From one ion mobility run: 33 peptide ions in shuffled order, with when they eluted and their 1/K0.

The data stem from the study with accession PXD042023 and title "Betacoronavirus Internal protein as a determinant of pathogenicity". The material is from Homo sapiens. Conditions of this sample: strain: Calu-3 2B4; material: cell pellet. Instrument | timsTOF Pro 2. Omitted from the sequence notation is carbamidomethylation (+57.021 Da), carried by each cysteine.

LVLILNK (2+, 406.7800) RT 33.6 min; 1/K0 = 0.775
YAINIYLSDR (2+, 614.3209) RT 38.4 min; 1/K0 = 0.927
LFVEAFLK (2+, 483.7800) RT 44.8 min; 1/K0 = 0.829
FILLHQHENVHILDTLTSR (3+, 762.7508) RT 38.4 min; 1/K0 = 0.980
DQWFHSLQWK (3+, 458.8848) RT 39.9 min; 1/K0 = 0.734
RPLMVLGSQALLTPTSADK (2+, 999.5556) RT 39.8 min; 1/K0 = 1.208
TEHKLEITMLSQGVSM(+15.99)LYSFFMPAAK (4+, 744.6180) RT 54.1 min; 1/K0 = 0.974
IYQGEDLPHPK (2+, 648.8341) RT 20.3 min; 1/K0 = 0.967
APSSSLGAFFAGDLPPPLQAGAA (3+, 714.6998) RT 50.5 min; 1/K0 = 0.888
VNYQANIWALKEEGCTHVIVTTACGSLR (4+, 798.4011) RT 40.7 min; 1/K0 = 1.043
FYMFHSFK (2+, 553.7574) RT 32.6 min; 1/K0 = 0.917
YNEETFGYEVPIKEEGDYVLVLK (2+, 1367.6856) RT 46.5 min; 1/K0 = 1.398
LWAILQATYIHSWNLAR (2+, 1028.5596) RT 50.1 min; 1/K0 = 1.268
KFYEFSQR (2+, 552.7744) RT 18.8 min; 1/K0 = 0.879
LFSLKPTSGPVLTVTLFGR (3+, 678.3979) RT 48.9 min; 1/K0 = 1.018
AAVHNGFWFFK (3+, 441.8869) RT 39.8 min; 1/K0 = 0.770
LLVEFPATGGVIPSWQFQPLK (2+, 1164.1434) RT 54.0 min; 1/K0 = 1.290
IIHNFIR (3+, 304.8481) RT 19.1 min; 1/K0 = 0.694
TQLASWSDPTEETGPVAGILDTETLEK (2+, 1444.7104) RT 49.5 min; 1/K0 = 1.412
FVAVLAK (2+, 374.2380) RT 25.2 min; 1/K0 = 0.734
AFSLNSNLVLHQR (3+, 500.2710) RT 34.4 min; 1/K0 = 0.815
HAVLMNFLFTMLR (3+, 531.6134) RT 53.3 min; 1/K0 = 0.855
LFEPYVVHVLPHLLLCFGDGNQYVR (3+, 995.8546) RT 52.8 min; 1/K0 = 1.117
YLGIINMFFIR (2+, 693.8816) RT 55.4 min; 1/K0 = 0.988
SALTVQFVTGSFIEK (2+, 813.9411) RT 45.9 min; 1/K0 = 1.073
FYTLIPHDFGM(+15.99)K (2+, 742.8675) RT 38.3 min; 1/K0 = 1.058
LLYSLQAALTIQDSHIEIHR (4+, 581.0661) RT 43.2 min; 1/K0 = 0.866
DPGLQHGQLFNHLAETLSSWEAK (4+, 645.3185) RT 47.6 min; 1/K0 = 0.883
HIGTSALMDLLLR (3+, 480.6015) RT 46.8 min; 1/K0 = 0.822
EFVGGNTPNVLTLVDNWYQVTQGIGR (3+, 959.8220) RT 57.7 min; 1/K0 = 1.080
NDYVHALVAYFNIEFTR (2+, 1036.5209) RT 53.7 min; 1/K0 = 1.227
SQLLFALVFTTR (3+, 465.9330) RT 52.5 min; 1/K0 = 0.800
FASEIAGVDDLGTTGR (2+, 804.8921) RT 37.0 min; 1/K0 = 1.050